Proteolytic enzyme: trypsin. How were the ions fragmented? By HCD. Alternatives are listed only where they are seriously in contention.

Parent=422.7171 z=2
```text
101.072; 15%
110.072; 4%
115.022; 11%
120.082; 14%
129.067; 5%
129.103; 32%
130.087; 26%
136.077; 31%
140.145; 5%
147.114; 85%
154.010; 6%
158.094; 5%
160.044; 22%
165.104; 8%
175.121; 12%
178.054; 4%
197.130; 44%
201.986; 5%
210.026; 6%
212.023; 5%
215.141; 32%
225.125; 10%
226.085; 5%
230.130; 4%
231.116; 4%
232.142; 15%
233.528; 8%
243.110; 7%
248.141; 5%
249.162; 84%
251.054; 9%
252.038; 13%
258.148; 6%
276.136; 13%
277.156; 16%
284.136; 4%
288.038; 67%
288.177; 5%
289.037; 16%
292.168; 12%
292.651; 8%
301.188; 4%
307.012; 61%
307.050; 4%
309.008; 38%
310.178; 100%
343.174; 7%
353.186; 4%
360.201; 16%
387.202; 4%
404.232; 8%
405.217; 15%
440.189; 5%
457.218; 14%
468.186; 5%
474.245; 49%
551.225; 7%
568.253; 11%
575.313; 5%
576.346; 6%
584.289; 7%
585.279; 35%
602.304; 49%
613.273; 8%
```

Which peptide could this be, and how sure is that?
ELQNQGR
Confidence in the match: 99%
Next best: none found

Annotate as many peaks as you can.
* 602.304 = y5
* 474.245 = y4
* 585.279 = y5-NH3
* 215.141 = a2
* 360.201 = y3
* 101.072 = imm(Q)
* 232.142 = y2
* 457.218 = y4-NH3
* 175.121 = y1
* 225.125 = b2-H2O
* 343.174 = y3-NH3
* 158.094 = y1-NH3
* 353.186 = b3-H2O